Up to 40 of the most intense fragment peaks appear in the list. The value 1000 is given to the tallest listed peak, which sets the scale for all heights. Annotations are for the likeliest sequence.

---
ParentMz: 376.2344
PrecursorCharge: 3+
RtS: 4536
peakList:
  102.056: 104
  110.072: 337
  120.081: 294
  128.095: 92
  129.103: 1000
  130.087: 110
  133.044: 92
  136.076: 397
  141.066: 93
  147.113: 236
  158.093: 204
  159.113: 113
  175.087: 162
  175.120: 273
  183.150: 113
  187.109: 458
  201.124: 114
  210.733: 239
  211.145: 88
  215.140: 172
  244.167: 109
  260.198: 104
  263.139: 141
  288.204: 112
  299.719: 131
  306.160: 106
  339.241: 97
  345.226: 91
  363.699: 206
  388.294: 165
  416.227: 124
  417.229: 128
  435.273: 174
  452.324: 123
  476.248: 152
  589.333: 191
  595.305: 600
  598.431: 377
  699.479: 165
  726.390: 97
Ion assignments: 102.056 imm. E, 129.103 y1-H2O, 130.087 y1-NH3, 147.113 y1, 158.093 a2, 260.198 y2, 299.719 y5^2, 388.294 y3, 598.431 y5, 699.479 y6
Matches:
- NAEITPIKLK: 0.99
Modified residues: none | Molecular formula: C51H91N13O15 | Calculated mass: 1125.6758 Da | Error: +5.0 ppm | Matched intensity: 32% | Cleavages seen: 5 of 9 | Protein: HL08109p (Acaa, Q9VL70) | Protein positions: 202-211 | Taxon: Drosophila melanogaster | Observed mass: 1125.681 Da

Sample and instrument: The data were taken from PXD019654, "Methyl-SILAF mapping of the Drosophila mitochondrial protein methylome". The sample under study is from Drosophila melanogaster. The digestion used trypsin. Fragmented using HCD.